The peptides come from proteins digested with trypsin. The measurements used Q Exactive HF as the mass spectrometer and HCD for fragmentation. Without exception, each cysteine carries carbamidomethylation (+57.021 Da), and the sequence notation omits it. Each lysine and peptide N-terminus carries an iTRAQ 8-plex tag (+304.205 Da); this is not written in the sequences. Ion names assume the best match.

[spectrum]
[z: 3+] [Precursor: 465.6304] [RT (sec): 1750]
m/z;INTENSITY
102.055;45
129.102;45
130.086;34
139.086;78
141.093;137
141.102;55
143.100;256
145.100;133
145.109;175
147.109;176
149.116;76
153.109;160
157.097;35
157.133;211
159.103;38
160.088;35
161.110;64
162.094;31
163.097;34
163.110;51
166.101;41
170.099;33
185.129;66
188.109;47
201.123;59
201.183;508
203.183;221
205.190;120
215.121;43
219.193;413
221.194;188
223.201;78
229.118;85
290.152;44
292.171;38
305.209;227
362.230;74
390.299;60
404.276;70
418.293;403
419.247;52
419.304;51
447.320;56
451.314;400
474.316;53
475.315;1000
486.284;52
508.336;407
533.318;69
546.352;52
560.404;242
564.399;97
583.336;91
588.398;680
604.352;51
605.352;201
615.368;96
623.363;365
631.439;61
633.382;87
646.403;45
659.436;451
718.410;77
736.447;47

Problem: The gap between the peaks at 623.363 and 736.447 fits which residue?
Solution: Here the gap is 113.084, a match for leucine or isoleucine (L/I) with its residue mass of 113.084.

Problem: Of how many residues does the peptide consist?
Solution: 8 amino acid residues.

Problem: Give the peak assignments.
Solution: 157.133 = internal LA-CO; 185.129 = internal LA; 201.123 = internal ID-CO; 229.118 = internal ID; 305.209 = cleaved tag; 390.299 = a1; 418.293 = b1; 447.320 = a2; 451.314 = y1; 475.315 = b2; 508.336 = y2; 560.404 = a3; 588.398 = b3; 605.352 = y3-H2O; 623.363 = y3; 631.439 = a4; 659.436 = b4; 736.447 = y4

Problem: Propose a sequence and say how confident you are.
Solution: LGLAIDGK - 0.99

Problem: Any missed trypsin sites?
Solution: Missed sites: 0.

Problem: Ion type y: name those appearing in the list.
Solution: y1, y2, y3 and y4.